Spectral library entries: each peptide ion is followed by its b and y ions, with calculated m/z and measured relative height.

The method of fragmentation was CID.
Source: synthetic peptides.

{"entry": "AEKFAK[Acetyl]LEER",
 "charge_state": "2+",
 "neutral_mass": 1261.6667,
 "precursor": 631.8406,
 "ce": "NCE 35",
 "msms": [[201.087, 20, "b2"], [304.162, 220, "y2"], [329.182, 60, "b3"], [433.204, 130, "y3"], [467.753, 30, "y7++"], [476.250, 260, "b4"], [531.801, 959, "y8++"], [546.288, 240, "y4"], [547.287, 160, "b5"], [596.322, 80, "y9++"], [716.394, 310, "y5"], [717.393, 190, "b6"], [787.431, 759, "y6"], [830.477, 90, "b7"], [934.499, 999, "y7"], [959.520, 180, "b8"], [1062.594, 90, "y8"], [1088.562, 70, "b9"]]}

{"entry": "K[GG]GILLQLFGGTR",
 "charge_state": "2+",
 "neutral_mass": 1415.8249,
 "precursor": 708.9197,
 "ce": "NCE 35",
 "msms": [[276.167, 30, "y2"], [300.167, 110, "b2"], [333.188, 50, "y3"], [384.242, 10, "b6++"], [390.210, 360, "y4"], [413.251, 549, "b3"], [440.784, 20, "b7++"], [446.256, 10, "y8++"], [502.798, 40, "y9++"], [514.319, 80, "b8++"], [526.335, 470, "b4"], [537.278, 509, "y5"], [542.829, 30, "b9++"], [559.340, 20, "y10++"], [571.340, 40, "b10++"], [587.851, 180, "y11++"], [621.864, 60, "b11++"], [639.419, 999, "b5"], [650.362, 470, "y6"], [767.477, 260, "b6"], [778.421, 749, "y7"], [880.561, 320, "b7"], [891.505, 769, "y8"], [1004.589, 779, "y9"], [1027.630, 290, "b8"], [1084.651, 50, "b9"], [1117.673, 200, "y10"], [1141.673, 40, "b10"], [1174.694, 80, "y11"], [1242.720, 40, "b11"]]}

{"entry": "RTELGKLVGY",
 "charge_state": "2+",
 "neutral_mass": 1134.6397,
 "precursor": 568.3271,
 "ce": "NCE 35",
 "msms": [[182.081, 165, "y1"], [239.103, 124, "y2"], [258.156, 21, "b2"], [338.171, 113, "y3"], [343.203, 41, "b6++"], [387.199, 216, "b3"], [399.745, 258, "b7++"], [449.279, 999, "b8++"], [451.255, 62, "y4"], [477.790, 494, "b9++"], [500.283, 309, "b4"], [557.304, 175, "b5"], [579.350, 21, "y5"], [636.372, 51, "y6"], [685.399, 649, "b6"], [749.456, 72, "y7"], [798.483, 433, "b7"], [897.552, 134, "b8"], [954.573, 113, "b9"], [979.546, 31, "y9"]]}

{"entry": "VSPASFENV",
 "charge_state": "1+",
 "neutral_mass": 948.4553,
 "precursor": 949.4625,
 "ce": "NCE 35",
 "msms": [[508.240, 20, "y4"], [589.298, 60, "b6"], [595.272, 40, "y5"], [718.341, 140, "b7"], [763.362, 999, "y7"], [832.384, 130, "b8"], [850.394, 20, "y8"]]}

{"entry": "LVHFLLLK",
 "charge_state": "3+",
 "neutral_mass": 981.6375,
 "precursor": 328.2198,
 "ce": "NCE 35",
 "msms": [[147.113, 40, "y1"], [175.613, 13, "b3++"], [187.144, 13, "y3++"], [213.160, 149, "b2"], [260.197, 81, "y2"], [305.689, 216, "b5++"], [317.220, 122, "y5++"], [350.219, 108, "b3"], [362.231, 95, "b6++"], [373.281, 283, "y3"], [385.750, 513, "y6++"], [418.773, 67, "b7++"], [435.284, 999, "y7++"], [486.365, 27, "y4"], [497.287, 54, "b4"], [610.371, 40, "b5"], [633.433, 81, "y5"], [723.455, 13, "b6"]]}

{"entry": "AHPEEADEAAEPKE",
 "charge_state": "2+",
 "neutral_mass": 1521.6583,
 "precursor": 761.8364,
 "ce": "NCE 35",
 "msms": [[444.701, 250, "y8++"], [564.241, 20, "b5"], [573.288, 20, "y5"], [635.278, 20, "b6"], [644.325, 40, "y6"], [657.788, 300, "y12++"], [726.318, 50, "y13++"], [750.305, 30, "b7"], [773.368, 40, "y7"], [879.348, 50, "b8"], [888.395, 30, "y8"], [950.385, 50, "b9"], [959.432, 40, "y9"], [1088.474, 30, "y10"], [1217.517, 10, "y11"], [1314.570, 999, "y12"]]}

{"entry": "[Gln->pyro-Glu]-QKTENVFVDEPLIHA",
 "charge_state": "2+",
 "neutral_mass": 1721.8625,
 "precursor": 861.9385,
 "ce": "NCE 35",
 "msms": [[340.198, 60, "y3"], [341.182, 20, "b3"], [453.282, 40, "y4"], [470.225, 70, "b4"], [520.774, 10, "y9++"], [550.335, 320, "y5"], [584.267, 70, "b5"], [587.275, 20, "b10++"], [627.330, 20, "y11++"], [635.801, 10, "b11++"], [679.377, 200, "y6"], [683.336, 270, "b6"], [691.851, 20, "y12++"], [692.343, 20, "b12++"], [742.375, 20, "y13++"], [748.885, 30, "b13++"], [794.404, 500, "y7"], [806.422, 20, "y14++"], [817.415, 490, "b14++"], [830.404, 230, "b7"], [893.473, 360, "y8"], [929.473, 230, "b8"], [1040.541, 999, "y9"], [1044.500, 410, "b9"], [1139.609, 160, "y10"], [1173.542, 150, "b10"], [1253.652, 120, "y11"], [1382.695, 40, "y12"], [1383.679, 90, "b12"], [1483.743, 30, "y13"], [1496.763, 300, "b13"]]}

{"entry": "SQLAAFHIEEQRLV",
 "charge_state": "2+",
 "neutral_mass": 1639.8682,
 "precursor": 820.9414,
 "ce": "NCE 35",
 "msms": [[329.182, 70, "b3"], [378.195, 20, "b7++"], [387.271, 100, "y3"], [400.219, 50, "b4"], [434.737, 10, "b8++"], [443.753, 20, "y7++"], [471.256, 120, "b5"], [512.283, 60, "y8++"], [515.330, 999, "y4"], [563.780, 40, "b10++"], [585.817, 90, "y9++"], [618.325, 100, "b6"], [621.336, 150, "y10++"], [627.809, 50, "b11++"], [644.373, 260, "y5"], [656.854, 200, "y11++"], [705.860, 440, "b12++"], [713.396, 450, "y12++"], [755.383, 280, "b7"], [762.402, 999, "b13++"], [773.415, 490, "y6"], [777.425, 310, "y13++"], [868.468, 270, "b8"], [886.499, 400, "y7"], [997.510, 180, "b9"], [1023.558, 619, "y8"], [1126.553, 260, "b10"], [1170.627, 460, "y9"], [1241.664, 270, "y10"], [1254.611, 50, "b11"], [1312.701, 120, "y11"], [1410.712, 10, "b12"], [1425.785, 50, "y12"]]}

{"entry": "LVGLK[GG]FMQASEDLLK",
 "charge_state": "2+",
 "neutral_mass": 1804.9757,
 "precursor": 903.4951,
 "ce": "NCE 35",
 "msms": [[260.197, 20, "y2"], [270.181, 20, "b3"], [373.281, 70, "y3"], [383.265, 30, "b4"], [488.308, 120, "y4"], [516.289, 20, "b8++"], [617.350, 100, "y5"], [625.403, 240, "b5"], [659.845, 30, "b11++"], [704.383, 330, "y6"], [712.366, 250, "y11++"], [717.358, 20, "b12++"], [768.908, 200, "y12++"], [772.472, 210, "b6"], [773.900, 70, "b13++"], [775.420, 360, "y7"], [797.419, 999, "y13++"], [830.442, 50, "b14++"], [846.953, 480, "y14++"], [1031.571, 170, "b8"], [1034.519, 480, "y9"], [1102.608, 120, "b9"], [1181.587, 859, "y10"], [1189.640, 50, "b10"], [1318.682, 60, "b11"], [1423.725, 240, "y11"], [1433.709, 70, "b12"], [1546.793, 50, "b13"], [1593.830, 60, "y13"], [1659.877, 70, "b14"]]}

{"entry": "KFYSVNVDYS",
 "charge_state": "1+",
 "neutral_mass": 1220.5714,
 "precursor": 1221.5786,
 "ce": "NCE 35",
 "msms": [[439.234, 40, "b3"], [526.266, 30, "b4"], [597.251, 50, "y5"], [625.334, 220, "b5"], [739.377, 90, "b6"], [783.352, 10, "y7"], [838.446, 549, "b7"], [946.415, 40, "y8"], [953.473, 999, "b8"], [1093.484, 40, "y9"], [1116.536, 959, "b9"]]}

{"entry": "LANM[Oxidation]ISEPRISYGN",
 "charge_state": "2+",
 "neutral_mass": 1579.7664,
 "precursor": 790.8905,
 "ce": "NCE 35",
 "msms": [[299.171, 20, "b3"], [353.146, 40, "y3"], [440.178, 30, "y4"], [446.207, 90, "b4"], [514.763, 50, "b9++"], [553.262, 20, "y5"], [559.291, 140, "b5"], [571.305, 20, "b10++"], [614.821, 20, "b11++"], [641.808, 20, "y11++"], [646.323, 60, "b6"], [696.353, 130, "b12++"], [698.830, 180, "y12++"], [709.363, 30, "y6"], [724.864, 100, "b13++"], [734.348, 30, "y13++"], [775.365, 230, "b7"], [806.416, 999, "y7"], [935.458, 230, "y8"], [1022.490, 739, "y9"], [1028.519, 50, "b9"], [1135.574, 160, "y10"], [1141.603, 130, "b10"], [1228.635, 90, "b11"], [1282.610, 30, "y11"], [1396.653, 10, "y12"]]}

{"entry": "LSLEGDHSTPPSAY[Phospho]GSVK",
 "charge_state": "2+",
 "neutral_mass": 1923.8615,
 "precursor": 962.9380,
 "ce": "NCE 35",
 "msms": [[333.213, 10, "y3"], [390.235, 40, "y4"], [443.250, 10, "b4"], [615.298, 60, "b6"], [633.264, 80, "y5"], [646.810, 80, "b13++"], [655.792, 20, "y12++"], [704.302, 70, "y6"], [713.306, 20, "y13++"], [741.817, 80, "y14++"], [752.357, 240, "b7"], [768.324, 10, "b14++"], [791.333, 200, "y7"], [806.338, 30, "y15++"], [839.389, 220, "b8"], [840.351, 70, "b16++"], [862.880, 140, "y16++"], [888.386, 190, "y8"], [889.885, 50, "b17++"], [906.396, 80, "y17++"], [940.437, 659, "b9"], [985.439, 999, "y9"], [1037.490, 20, "b10"], [1086.487, 130, "y10"], [1173.519, 130, "y11"], [1221.575, 20, "b12"], [1292.612, 80, "b13"], [1310.578, 120, "y12"], [1482.626, 30, "y14"], [1535.641, 20, "b14"], [1592.663, 10, "b15"], [1778.763, 20, "b17"]]}